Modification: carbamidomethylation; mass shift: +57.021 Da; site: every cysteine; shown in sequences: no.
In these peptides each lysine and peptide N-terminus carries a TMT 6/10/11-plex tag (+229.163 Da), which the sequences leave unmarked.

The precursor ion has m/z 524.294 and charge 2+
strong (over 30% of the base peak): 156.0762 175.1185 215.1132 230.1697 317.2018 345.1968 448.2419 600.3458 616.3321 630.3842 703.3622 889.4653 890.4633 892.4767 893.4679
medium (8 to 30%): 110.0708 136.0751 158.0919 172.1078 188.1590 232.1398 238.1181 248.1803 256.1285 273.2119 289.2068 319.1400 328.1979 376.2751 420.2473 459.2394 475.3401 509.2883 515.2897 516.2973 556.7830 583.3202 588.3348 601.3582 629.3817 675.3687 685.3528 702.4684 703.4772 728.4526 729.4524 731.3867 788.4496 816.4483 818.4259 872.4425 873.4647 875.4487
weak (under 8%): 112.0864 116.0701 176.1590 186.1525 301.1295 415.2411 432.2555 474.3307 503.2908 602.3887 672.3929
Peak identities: 175.1185 [y1+ +R], 232.1398 [y2+ +G], 432.2555 [y4+ +SL], 503.2908 [y5+ +A], 600.3458 [y6+ +P], 448.2419 [b2+ +MS], 616.3321 [b4+ +PA], 703.3622 [b5+ +S], 816.4483 [b6+ +L], 873.4647 [b7+ +G], 158.0919 [y1-NH3+], 215.1132 [y2-NH3+], 328.1979 [y3-NH3+], 583.3202 [y6-NH3+], 685.3528 [b5-H2O+], 420.2473 [a2+], 588.3348 [a4+], 675.3687 [a5+], 788.4496 [a6+], 515.2897 [parent-H2O++], 238.1181 [internal SPA-H2O], 256.1285 [internal SPA], 112.0864 [R-NH3 immonium], 230.1697 [intact tag]
Candidates:
  MSPASLGR [uncertain, 50%]
  SMAPSLGR [outside chance, 15%]
  MSAPSLGR [outside chance, 10%]
The peaks leave doubt about the order of one residue pair.

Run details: The study covers Homo sapiens and Mus musculus. Sample conditions: method: TMT isobaric labelling, high pH reversed-phase fractionation, nanoLC-MS/MS DDA; fraction: fraction 10. For digestion, trypsin was used. Fragmentation type: HCD.